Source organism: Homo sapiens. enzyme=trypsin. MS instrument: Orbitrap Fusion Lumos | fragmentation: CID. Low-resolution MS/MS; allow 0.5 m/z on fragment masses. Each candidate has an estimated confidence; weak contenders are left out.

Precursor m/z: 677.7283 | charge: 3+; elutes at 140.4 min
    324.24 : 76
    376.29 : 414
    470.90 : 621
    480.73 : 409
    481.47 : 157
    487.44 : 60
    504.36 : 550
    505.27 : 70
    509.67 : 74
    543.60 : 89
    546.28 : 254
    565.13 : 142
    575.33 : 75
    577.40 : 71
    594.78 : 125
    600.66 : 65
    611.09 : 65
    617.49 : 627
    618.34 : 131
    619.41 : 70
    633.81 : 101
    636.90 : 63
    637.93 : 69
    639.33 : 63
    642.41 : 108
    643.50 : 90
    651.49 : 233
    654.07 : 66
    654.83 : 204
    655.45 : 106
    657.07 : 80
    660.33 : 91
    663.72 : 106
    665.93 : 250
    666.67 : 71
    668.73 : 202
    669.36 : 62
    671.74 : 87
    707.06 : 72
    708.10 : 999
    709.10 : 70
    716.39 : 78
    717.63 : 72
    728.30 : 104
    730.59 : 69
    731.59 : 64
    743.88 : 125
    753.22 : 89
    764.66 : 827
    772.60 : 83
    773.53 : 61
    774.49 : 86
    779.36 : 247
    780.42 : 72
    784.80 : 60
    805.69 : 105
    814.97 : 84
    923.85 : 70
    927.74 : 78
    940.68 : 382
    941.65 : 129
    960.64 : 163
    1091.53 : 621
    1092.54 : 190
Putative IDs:
1. (+229.16)-GATALEMGMPLLLQK(+229.16) (near certain, 99%)
Calculated mass: 2030.1674 Da; Mass error: -2.1 ppm; Intensity explained: 65%; Backbone bonds with an ion: 9 of 14; Protein: Telomere-associated protein RIF1 (RIF1, Q5UIP0); Residues: 203-217
Ion assignments: y1 376.29, y6(2+) 470.90, b8(2+) 480.73, y2 504.36, y2+i 505.27, b9(2+) 546.28, y8(2+) 565.13, b10(2+) 594.78, y3 617.49, y3+i 618.34, b11-18(2+) 642.41, b11(2+) 651.49, parent-18(3+) 671.74, b12(2+) 708.10, y4 730.59, b13(2+) 764.66, b6 772.60, y6 940.68, y6+i 941.65, b8 960.64, b9 1091.53, b9+i 1092.54